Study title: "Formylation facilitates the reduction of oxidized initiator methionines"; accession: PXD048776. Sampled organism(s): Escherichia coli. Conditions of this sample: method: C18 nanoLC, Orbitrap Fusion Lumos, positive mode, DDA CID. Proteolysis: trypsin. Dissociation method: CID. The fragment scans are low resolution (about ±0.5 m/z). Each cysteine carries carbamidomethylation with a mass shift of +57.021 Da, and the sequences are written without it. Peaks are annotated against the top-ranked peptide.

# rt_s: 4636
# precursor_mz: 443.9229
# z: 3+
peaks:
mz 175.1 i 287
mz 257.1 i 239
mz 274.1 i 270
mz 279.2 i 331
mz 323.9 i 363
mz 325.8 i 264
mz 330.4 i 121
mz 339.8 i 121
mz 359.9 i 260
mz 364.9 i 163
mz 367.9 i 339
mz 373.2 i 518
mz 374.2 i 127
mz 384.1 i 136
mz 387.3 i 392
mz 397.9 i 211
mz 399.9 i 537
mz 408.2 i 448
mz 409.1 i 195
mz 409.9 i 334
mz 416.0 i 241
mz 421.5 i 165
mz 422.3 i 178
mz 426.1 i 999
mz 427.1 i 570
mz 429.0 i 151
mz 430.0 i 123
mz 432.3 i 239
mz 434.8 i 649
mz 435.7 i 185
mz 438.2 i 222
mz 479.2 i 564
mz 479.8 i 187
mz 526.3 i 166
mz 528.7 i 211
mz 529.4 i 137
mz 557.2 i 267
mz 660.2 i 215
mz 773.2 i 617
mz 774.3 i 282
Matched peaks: 175.1 y1 +R, 274.1 y2 +V, 373.2 y3 +V, 557.2 y5 +LA, 279.2 y5++, 660.2 b6, 773.2 b7 +L, 387.3 b7++, 479.2 b9++ +LA, 528.7 b10++ +V, 434.8 b8-H2O++, 438.2 precursor-H2O+++, 374.2 y3 isotope, 774.3 b7 isotope
Candidate: ALM[Oxidation]QEALLAVVR (prob. 0.99)
PTMs: oxidation on M3; Calculated monoisotopic mass: 1328.7486 Da; Intensity explained: 41%; Backbone bonds with an ion: 5 of 11; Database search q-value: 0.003; Taxon: Escherichia coli